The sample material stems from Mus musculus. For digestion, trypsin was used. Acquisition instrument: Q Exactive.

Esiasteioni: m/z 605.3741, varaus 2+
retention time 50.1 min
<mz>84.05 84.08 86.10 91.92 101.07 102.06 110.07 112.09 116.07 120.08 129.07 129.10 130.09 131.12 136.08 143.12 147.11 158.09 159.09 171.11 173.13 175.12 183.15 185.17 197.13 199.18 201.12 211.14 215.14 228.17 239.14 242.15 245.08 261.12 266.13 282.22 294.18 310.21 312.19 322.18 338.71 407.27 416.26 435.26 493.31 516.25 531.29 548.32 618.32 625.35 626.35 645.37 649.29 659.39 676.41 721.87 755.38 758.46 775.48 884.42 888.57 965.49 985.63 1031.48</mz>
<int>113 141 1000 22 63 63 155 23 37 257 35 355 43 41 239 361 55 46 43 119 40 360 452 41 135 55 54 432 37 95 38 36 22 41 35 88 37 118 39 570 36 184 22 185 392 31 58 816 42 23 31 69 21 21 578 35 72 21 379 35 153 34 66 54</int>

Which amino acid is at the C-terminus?
Arginine [R].

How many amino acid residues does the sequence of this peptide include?
10 residues long.

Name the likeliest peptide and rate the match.
(-17.03)-QLPLVKPYLR
P(correct): 0.99

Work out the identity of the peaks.
84.05,a1
84.08,imm. K-NH3
86.10,imm. L/I
101.07,imm. Q
112.09,imm. R-NH3
136.08,imm. Y
158.09,y1-NH3
175.12,y1
183.15,int(LP-CO)
197.13,a2
211.14,int(LP)
228.17,int(VK)
261.12,int(PY)
294.18,a3
310.21,int(PLV)
322.18,b3
338.71,y5^2
407.27,a4
435.26,b4
493.31,y8^2
531.29,y4-NH3
548.32,y4
659.39,y5-NH3
676.41,y5
758.46,y6-NH3
775.48,y6
888.57,y7
985.63,y8

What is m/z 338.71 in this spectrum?
m/z 338.71 is y5^2: the last 5 residues (KPYLR), charge 2+.